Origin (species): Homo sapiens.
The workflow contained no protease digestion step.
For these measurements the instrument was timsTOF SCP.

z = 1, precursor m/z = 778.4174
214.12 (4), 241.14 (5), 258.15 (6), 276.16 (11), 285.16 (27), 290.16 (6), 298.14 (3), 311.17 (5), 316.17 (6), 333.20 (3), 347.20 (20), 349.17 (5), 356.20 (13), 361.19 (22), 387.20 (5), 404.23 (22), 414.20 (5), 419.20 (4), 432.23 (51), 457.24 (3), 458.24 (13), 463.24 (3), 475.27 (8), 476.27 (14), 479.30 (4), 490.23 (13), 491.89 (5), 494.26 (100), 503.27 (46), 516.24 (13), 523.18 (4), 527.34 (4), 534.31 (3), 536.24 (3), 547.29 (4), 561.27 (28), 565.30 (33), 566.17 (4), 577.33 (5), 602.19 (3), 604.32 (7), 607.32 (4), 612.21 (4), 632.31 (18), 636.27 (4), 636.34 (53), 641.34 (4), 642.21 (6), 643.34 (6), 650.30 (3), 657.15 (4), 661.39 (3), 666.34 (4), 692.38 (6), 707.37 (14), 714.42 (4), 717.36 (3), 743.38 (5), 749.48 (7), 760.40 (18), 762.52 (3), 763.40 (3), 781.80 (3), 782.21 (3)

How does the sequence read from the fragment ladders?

Charge 1+ and m/z 778.4174 put the neutral mass of the precursor at 777.410 Da.

y ladder (C-terminus first), start = water + proton (19.018):
y2 276.16: +257.14 = perhaps E + K, or R + T (order unknown)
y3 347.20: +71.04 = A
y4 494.26: +147.06 = F
y5 565.30: +71.04 = A
y6 636.34: +71.04 = A
y7 707.37: +71.03 = A
Mass difference, last y ion to MH+: 71.05 = A

b ladder as read from the N-terminus, with a proton (1.007) as the base:
b ion 214.12: +213.11 = perhaps G + R, or N + V (order unknown)
b ion 285.16: +71.04 = A
b ion 432.23: +147.07 = F
b ion 503.27: +71.04 = A
b ion 632.31: +129.04 = E
The gap from the last b ion to the whole peptide (MH+, less water) is 128.10, which corresponds to K

Peptide match AAAAFAEK; calc. mass 777.402 Da.

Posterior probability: 0.99
Marked peaks: b3 (214.12) | y2-H2O (258.15) | y2 (276.16) | b4 (285.16) | y3 (347.20) | internal AAAF (361.19) | a5 (404.23) | internal AFAE (419.20) | b5 (432.23) | a6 (475.27) | y4 (494.26) | b6 (503.27) | y5-H2O (547.29) | y5 (565.30) | a7 (604.32) | b7 (632.31) | y6 (636.34) | y7 (707.37)